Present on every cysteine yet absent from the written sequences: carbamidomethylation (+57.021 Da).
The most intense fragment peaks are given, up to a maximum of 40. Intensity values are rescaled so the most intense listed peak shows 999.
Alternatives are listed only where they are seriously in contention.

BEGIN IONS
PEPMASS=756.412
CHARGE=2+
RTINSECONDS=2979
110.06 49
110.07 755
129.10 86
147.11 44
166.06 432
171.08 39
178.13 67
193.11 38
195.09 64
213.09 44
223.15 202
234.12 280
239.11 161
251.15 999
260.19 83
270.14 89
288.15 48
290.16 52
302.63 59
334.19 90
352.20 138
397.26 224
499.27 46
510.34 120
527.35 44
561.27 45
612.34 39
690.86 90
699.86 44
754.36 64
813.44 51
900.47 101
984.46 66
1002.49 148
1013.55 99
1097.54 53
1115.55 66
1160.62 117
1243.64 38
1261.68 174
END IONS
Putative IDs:
- IHTFLSTSDIHLK [99%]
Chemical formula: C69H110N18O20
Calculated monoisotopic mass: 1510.8144 Da
Share of listed intensity explained: 74%
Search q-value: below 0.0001
Protein match: 2-isopropylmalate synthase (leuA, A0A0K2G8K3)
Residues: 96-108
Protein's organism: Nitrospira moscoviensis
Peak labels: [(147.11, "y1"), (260.19, "y2"), (397.26, "y3"), (510.34, "y4"), (813.44, "y7"), (900.47, "y8"), (1013.55, "y9"), (1160.62, "y10"), (1261.68, "y11"), (699.86, "y12^2"), (251.15, "b2"), (352.20, "b3"), (499.27, "b4"), (612.34, "b5"), (1002.49, "b9"), (1115.55, "b10"), (129.10, "y1-H2O"), (1243.64, "y11-H2O"), (690.86, "y12-H2O^2"), (334.19, "b3-H2O"), (984.46, "b9-H2O"), (1097.54, "b10-H2O"), (223.15, "a2"), (239.11, "int(HT)"), (110.07, "imm(H)")]

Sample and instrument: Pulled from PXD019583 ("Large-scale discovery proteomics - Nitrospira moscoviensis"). Sample origin: Nitrospira moscoviensis. Digest: trypsin. Spectra were acquired on Q Exactive.